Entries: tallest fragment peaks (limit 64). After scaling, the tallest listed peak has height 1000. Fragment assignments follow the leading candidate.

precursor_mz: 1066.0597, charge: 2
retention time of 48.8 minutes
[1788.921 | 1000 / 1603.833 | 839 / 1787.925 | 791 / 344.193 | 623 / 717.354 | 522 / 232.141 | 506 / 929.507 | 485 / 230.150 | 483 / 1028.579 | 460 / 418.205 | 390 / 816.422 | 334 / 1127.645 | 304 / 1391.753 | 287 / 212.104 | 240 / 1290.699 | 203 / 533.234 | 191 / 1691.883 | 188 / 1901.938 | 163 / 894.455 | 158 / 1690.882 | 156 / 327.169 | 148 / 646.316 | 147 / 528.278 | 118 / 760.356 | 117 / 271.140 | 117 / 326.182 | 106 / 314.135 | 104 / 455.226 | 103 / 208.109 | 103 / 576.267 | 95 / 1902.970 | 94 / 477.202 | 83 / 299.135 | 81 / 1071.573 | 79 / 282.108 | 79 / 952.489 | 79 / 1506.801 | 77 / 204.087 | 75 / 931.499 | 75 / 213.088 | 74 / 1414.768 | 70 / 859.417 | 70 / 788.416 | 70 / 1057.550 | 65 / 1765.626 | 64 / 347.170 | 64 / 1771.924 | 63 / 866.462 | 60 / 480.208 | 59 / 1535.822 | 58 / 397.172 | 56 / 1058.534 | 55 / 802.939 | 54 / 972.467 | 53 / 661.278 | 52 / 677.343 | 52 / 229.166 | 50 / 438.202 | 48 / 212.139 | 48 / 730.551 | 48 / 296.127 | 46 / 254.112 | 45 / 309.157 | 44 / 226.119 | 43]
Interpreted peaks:
* 212.104 = NP internal
* 212.139 = b2-H2O
* 213.088 = PD internal
* 230.150 = b2
* 232.141 = y2
* 296.127 = PDT-H2O internal
* 299.135 = NPS internal
* 314.135 = PDT internal
* 326.182 = b3-H2O
* 327.169 = b3-NH3
* 344.193 = b3
* 347.170 = y3
* 397.172 = PSPD internal
* 418.205 = y4
* 477.202 = PDTY internal
* 528.278 = b5
* 533.234 = y5
* 576.267 = PDTYV internal
* 646.316 = y6
* 717.354 = y7
* 816.422 = y8
* 894.455 = y17++
* 929.507 = y9
* 1028.579 = y10
* 1057.550 = prec-NH3++
* 1127.645 = y11
* 1290.699 = y12
* 1391.753 = y13
* 1414.768 = b13
* 1603.833 = y15
* 1690.882 = y16
* 1691.883 = y16 M+1
* 1787.925 = y17
* 1788.921 = y17 M+1
Match: TKNPSPDTYVVLVAIDADGR, probability 99%
Matched intensity: 81% | Backbone bonds with an ion: 16 of 19 | Measured neutral mass: 2130.105 Da

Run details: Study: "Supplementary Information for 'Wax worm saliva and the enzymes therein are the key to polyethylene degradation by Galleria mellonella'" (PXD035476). Species: Galleria mellonella. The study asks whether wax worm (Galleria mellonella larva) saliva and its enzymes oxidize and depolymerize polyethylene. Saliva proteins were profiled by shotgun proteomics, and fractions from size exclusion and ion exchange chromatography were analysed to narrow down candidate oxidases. Recorded for this sample: material: saliva; time: larva; medium: beeswax. Proteolytic enzyme: trypsin. MS used: Q Exactive HF.